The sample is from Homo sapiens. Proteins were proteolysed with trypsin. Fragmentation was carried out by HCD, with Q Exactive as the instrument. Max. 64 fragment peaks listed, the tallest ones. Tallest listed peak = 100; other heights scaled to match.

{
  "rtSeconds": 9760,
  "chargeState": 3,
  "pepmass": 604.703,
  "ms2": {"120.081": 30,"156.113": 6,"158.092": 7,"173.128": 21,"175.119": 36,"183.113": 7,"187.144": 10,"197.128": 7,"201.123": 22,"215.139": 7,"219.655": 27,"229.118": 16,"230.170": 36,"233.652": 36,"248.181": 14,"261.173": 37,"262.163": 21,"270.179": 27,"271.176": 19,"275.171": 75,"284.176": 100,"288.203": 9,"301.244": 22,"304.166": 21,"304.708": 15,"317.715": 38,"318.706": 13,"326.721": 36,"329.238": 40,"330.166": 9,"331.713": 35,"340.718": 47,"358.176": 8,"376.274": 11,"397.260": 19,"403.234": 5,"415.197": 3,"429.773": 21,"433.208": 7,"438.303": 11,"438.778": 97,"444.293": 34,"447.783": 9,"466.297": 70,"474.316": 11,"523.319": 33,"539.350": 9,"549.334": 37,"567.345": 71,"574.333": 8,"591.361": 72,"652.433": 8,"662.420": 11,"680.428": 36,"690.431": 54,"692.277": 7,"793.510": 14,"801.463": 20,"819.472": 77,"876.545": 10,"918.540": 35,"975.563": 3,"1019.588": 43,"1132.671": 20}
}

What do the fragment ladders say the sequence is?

With a charge of 3+, the precursor at m/z 604.703 amounts to 1811.087 Da as a neutral molecule.

The y ions, taken from the C-terminus, build up from water plus a proton (19.018):
y1 175.119: +156.101 = R
y2 288.203: +113.084 = L/I
y ion 444.293: +156.090 = possibly R, or G + V
y ion 591.361: +147.068 = F
y ion 690.431: +99.070 = V
y ion 819.472: +129.041 = E
y ion 918.540: +99.068 = V
y ion 1019.588: +101.048 = T
y ion 1132.671: +113.083 = L/I
MH+ exceeds the last y ion by 679.42, corresponding to residues not identified by this step

b series | from N-terminus | start H+ (1.007):
b1 329.238: +328.231 = V with the terminal +229.16
b2 466.297: +137.059 = H
b3 567.345: +101.048 = T
b4 680.428: +113.083 = L/I
b5 793.510: +113.082 = L/I

So far the sequence reads [+229.1629]-VHTLLTVEVF[gap 156.090]LR, with masses in place of the unread parts. Leu and Ile weigh the same, so both are written L.

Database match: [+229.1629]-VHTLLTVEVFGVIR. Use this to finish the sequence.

156.090: GV, 156.090 by calculation
Whole peptide: calculated 1811.087 Da, measured 1811.087.

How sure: 99%
Fragment ions:
- imm F, 120.081
- y_1-NH3, 158.092
- int(TV-CO), 173.128
- y_1, 175.119
- int(TV-H2O), 183.113
- int(TL-CO), 187.144
- int(TL-H2O), 197.128
- int(TV), 201.123
- int(TL), 215.139
- int(VE), 229.118
- cleaved tag, 230.170
- b_2^2, 233.652
- int(GVI), 270.179
- y_2-NH3, 271.176
- b_3-H2O^2, 275.171
- b_3^2, 284.176
- y_2, 288.203
- a_1, 301.244
- int(VFG), 304.166
- b_1, 329.238
- int(TVE), 330.166
- b_4-H2O^2, 331.713
- b_4^2, 340.718
- b_5^2, 397.260
- int(VFGV), 403.234
- int(EVFG), 433.208
- a_2, 438.303
- b_6-H2O^2, 438.778
- y_4, 444.293
- b_6^2, 447.783
- b_2, 466.297
- a_3, 539.350
- b_3-H2O, 549.334
- b_3, 567.345
- y_5-NH3, 574.333
- y_5, 591.361
- a_4, 652.433
- b_4-H2O, 662.420
- b_4, 680.428
- y_6, 690.431
- b_5, 793.510
- y_7-H2O, 801.463
- y_7, 819.472
- b_6-H2O, 876.545
- y_8, 918.540
- y_9, 1019.588
- y_10, 1132.671